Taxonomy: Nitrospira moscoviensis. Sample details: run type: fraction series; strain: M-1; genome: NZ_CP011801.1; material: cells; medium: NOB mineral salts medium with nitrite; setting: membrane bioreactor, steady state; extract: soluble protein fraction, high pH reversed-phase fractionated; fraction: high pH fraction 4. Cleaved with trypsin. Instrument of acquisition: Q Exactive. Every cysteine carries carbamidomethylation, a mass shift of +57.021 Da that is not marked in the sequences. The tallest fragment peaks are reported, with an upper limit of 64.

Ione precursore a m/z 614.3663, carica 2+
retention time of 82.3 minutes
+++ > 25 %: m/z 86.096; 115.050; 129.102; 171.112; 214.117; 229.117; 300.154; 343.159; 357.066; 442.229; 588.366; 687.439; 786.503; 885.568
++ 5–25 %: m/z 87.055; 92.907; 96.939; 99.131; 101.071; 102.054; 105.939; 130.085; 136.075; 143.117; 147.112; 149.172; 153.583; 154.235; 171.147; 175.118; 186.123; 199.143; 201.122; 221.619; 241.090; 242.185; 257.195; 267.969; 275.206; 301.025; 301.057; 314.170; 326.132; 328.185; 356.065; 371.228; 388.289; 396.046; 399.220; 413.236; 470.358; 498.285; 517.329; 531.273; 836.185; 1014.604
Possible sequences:
#1 [Carbamyl]-AVEVVVAELKK, 0.85
Calculated mass: 1226.7234 Da
Precursor mass error: -4.4 ppm
Explained intensity: 82%
Backbone bonds with an ion: 10 of 10
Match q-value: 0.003
Protein's organism: Nitrospira moscoviensis
Peak annotations: 147.112 y(1), 275.206 y(2), 388.289 y(3), 517.329 y(4), 588.366 y(5), 687.439 y(6), 786.503 y(7), 885.568 y(8), 1014.604 y(9), 115.050 b(1), 214.117 b(2), 343.159 b(3), 442.229 b(4), 129.102 y(1)-H2O, 130.085 y(1)-NH3, 257.195 y(2)-H2O, 87.055 a(1), 186.123 a(2), 143.117 internal-VA-CO, 171.112 internal-VA, 171.147 internal-VV-CO, 199.143 internal-VV, 201.122 internal-VE-CO, 229.117 internal-VE, 242.185 internal-LK, 300.154 internal-VAE, 314.170 internal-AEL, 328.185 internal-VEV, 371.228 internal-ELK, 399.220 internal-VVAE, 413.236 internal-VAEL, 86.096 imm. L/I, 102.054 imm. E